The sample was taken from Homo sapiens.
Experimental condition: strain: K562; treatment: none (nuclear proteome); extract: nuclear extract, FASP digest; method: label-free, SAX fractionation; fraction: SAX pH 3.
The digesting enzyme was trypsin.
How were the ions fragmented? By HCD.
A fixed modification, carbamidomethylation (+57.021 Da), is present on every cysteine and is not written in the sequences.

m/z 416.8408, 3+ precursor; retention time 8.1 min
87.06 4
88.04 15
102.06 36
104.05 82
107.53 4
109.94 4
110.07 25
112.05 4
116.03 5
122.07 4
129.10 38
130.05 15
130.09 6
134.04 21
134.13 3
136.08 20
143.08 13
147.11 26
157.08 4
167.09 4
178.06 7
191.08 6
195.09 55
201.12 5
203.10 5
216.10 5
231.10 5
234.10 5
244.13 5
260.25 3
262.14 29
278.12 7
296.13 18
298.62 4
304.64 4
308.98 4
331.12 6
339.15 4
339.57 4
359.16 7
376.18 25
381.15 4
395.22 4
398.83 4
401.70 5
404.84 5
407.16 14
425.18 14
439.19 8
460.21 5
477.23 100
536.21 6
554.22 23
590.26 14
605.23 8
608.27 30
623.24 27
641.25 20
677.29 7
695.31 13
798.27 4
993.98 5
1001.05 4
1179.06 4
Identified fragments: immonium N 87.06 | immonium D 88.04 | immonium E 102.06 | immonium M 104.05 | immonium H 110.07 | y1-H2O 129.10 | y1-NH3 130.09 | y1 147.11 | a2 167.09 | b2 195.09 | internal TE-CO 203.10 | internal TN 216.10 | internal TE 231.10 | y2-H2O 244.13 | y2 262.14 | b3-H2O 278.12 | b3 296.13 | y5^2 304.64 | internal TND 331.12 | y6-H2O^2 339.15 | y3-NH3 359.16 | y3 376.18 | b4-H2O 407.16 | b4 425.18 | y4-NH3 460.21 | y4 477.23 | b5-H2O 536.21 | b5 554.22 | y5-H2O 590.26 | y5 608.27 | b6-H2O 623.24 | b6 641.25 | y6-H2O 677.29 | y6 695.31
Best candidate: GHTEESMTNDK
Posterior probability: 90%
Close rivals: none close
PTMs: none
Molecular formula: C48H77N15O22S
Calculated mass: 1247.5088 Da
Precursor mass error: -6.6 ppm
Share of listed intensity explained: 78%
Backbone bonds with an ion: 9 of 10
Species: Homo sapiens